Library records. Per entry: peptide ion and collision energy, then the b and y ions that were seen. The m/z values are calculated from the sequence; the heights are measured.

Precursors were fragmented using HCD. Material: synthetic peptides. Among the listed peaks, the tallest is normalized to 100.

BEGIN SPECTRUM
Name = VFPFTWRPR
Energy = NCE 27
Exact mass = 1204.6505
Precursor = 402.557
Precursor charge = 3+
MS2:
175.12 / 7 y1
247.14 / 3 b2
272.17 / 2 y2
358.20 / 2 y5^2+
431.74 / 10 y6^2+
480.26 / 100 y7^2+
553.80 / 10 y8^2+
614.35 / 1 y4
715.40 / 3 y5
862.47 / 2 y6
END SPECTRUM

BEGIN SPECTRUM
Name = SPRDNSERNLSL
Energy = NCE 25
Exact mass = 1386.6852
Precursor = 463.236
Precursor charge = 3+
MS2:
132.10 / 21 y1
185.09 / 1 b2
219.13 / 12 y2
228.61 / 1 b4^2+
285.64 / 1 b5^2+
329.15 / 1 b6^2+
332.22 / 1 y3
341.19 / 1 b3
393.67 / 1 b7^2+
409.72 / 1 y7^2+
456.22 / 1 b4
471.72 / 2 b8^2+
528.74 / 28 b9^2+
570.26 / 2 b5
585.29 / 66 b10^2+
628.80 / 100 b11^2+
650.83 / 1 y11^2+
657.30 / 1 b6
731.40 / 1 y6
786.34 / 1 b7
818.44 / 1 y7
END SPECTRUM

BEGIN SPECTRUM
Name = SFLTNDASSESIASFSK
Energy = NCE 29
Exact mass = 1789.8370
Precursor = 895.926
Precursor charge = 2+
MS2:
147.11 / 7 y1
234.14 / 24 y2
235.11 / 100 b2
348.19 / 30 b3
381.21 / 18 y3
449.24 / 15 b4
468.25 / 44 y4
539.28 / 52 y5
652.37 / 13 y6
678.31 / 7 b6
722.33 / 5 y14^2+
739.40 / 31 y7
749.35 / 5 b7
778.88 / 5 y15^2+
852.41 / 2 y16^2+
868.44 / 17 y8
955.47 / 45 y9
1042.51 / 86 y10
1113.54 / 58 y11
1228.57 / 46 y12
1342.61 / 61 y13
1443.66 / 60 y14
1556.74 / 10 y15
END SPECTRUM

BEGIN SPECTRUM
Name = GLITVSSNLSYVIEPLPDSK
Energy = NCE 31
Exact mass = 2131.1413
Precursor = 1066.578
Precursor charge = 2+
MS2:
147.11 / 2 y1
171.11 / 6 b2
234.14 / 17 y2
284.20 / 11 b3
349.17 / 3 y3
385.24 / 18 b4
446.22 / 100 y4
484.31 / 5 b5
559.31 / 5 y5
571.34 / 2 b6
656.36 / 79 y6
658.38 / 1 b7
772.42 / 1 b8
785.40 / 22 y7
885.50 / 4 b9
898.49 / 19 y8
997.56 / 15 y9
1160.62 / 11 y10
1234.67 / 1 b12
1247.65 / 20 y11
1360.74 / 7 y12
1474.78 / 4 y13
1561.81 / 6 y14
1648.84 / 17 y15
1747.91 / 3 y16
1848.96 / 2 y17
END SPECTRUM

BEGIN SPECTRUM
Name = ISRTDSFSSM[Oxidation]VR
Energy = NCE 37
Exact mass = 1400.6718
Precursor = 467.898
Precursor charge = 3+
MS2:
175.12 / 37 y1
201.12 / 13 b2
254.63 / 3 y4^2+
274.19 / 25 y2
298.15 / 3 y5^2+
357.22 / 29 b3
421.22 / 21 y3
458.27 / 2 b4
508.25 / 54 y4
573.30 / 95 b5
595.29 / 100 y5
601.29 / 3 y10^2+
644.80 / 24 y11^2+
660.33 / 93 b6
742.36 / 7 y6
807.40 / 17 b7
981.46 / 3 b9
END SPECTRUM

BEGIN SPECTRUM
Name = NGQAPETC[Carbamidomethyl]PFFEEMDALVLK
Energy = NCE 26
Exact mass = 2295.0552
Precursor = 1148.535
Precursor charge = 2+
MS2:
260.20 / 12 y2
300.13 / 50 b3
359.27 / 8 y3
371.17 / 51 b4
472.35 / 4 y4
543.39 / 4 y5
658.41 / 9 y6
858.34 / 9 b8
918.50 / 4 y8
963.45 / 100 y16^2+
998.97 / 37 y17^2+
1047.54 / 6 y9
1194.61 / 11 y10
1438.73 / 55 y12
1598.76 / 17 y13
1699.81 / 13 y14
1925.90 / 44 y16
1996.94 / 7 y17
END SPECTRUM

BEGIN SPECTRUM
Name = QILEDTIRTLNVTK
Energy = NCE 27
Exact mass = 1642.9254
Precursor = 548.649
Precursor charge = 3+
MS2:
147.11 / 8 y1
242.15 / 6 b2
248.16 / 8 y2
338.21 / 6 y6^2+
347.23 / 1 y3
355.23 / 1 b3
416.26 / 2 y7^2+
461.27 / 2 y4
472.80 / 2 y8^2+
523.32 / 19 y9^2+
580.84 / 52 y10^2+
592.34 / 1 b10^2+
645.36 / 86 y11^2+
649.36 / 1 b11^2+
675.40 / 2 y6
698.89 / 1 b12^2+
701.90 / 100 y12^2+
749.42 / 2 b13^2+
758.44 / 6 y13^2+
831.50 / 1 y7
1160.66 / 1 y10
END SPECTRUM